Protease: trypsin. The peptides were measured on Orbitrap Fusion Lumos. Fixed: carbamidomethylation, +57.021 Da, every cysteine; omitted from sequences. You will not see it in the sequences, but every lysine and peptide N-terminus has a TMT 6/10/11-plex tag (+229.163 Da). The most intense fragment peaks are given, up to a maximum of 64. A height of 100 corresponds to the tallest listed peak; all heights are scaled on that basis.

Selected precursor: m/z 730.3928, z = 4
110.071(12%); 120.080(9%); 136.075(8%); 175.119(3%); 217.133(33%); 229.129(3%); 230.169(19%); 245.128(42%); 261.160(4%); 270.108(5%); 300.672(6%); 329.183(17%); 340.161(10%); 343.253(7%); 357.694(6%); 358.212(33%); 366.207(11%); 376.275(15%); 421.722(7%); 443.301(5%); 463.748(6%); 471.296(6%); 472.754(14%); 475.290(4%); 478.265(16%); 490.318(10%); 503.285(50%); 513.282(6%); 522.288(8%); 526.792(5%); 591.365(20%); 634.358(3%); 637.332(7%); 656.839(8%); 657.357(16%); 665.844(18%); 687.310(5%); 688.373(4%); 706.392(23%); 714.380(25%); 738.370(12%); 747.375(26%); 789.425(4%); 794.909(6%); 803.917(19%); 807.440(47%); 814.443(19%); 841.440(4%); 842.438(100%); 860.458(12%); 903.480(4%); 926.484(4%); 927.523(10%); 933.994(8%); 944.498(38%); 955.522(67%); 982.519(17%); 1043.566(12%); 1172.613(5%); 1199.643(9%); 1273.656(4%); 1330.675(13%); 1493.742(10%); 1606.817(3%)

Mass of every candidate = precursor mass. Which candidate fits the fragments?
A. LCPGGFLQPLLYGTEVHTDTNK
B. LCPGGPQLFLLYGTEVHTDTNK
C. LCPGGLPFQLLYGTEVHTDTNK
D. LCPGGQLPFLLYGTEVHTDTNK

LCPGGQLPFLLYGTEVHTDTNK (D). The b and y ion matches total 24 for A, 25 for B, 24 for C and 28 for D.

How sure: 99%
Peak assignments: imm. H 110.071; imm. F 120.080; imm. Y 136.075; int(PF-CO) 217.133; tag ion 230.169; int(PF) 245.128; int(FL) 261.160; int(PGGQ) 340.161; b1 343.253; int(LPF) 358.212; y1 376.275; y6-H2O²⁺ 463.748; int(LPFL) 471.296; y6²⁺ 472.754; a2 475.290; y2 490.318; b2 503.285; y7-H2O²⁺ 513.282; y7²⁺ 522.288; y3 591.365; int(PFLLY) 634.358; y9²⁺ 637.332; y10-H2O²⁺ 656.839; b4 657.357; y10²⁺ 665.844; y4 706.392; b5 714.380; y11-H2O²⁺ 738.370; y11²⁺ 747.375; y5-H2O 789.425; y12-H2O²⁺ 794.909; y12²⁺ 803.917; y5 807.440; a6 814.443; b6 842.438; y13²⁺ 860.458; y6-H2O 926.484; a7 927.523; y14²⁺ 933.994; y6 944.498; b7 955.522; y15²⁺ 982.519; y7 1043.566; y8 1172.613; b9 1199.643; y9 1273.656; y10 1330.675; y11 1493.742; y12 1606.817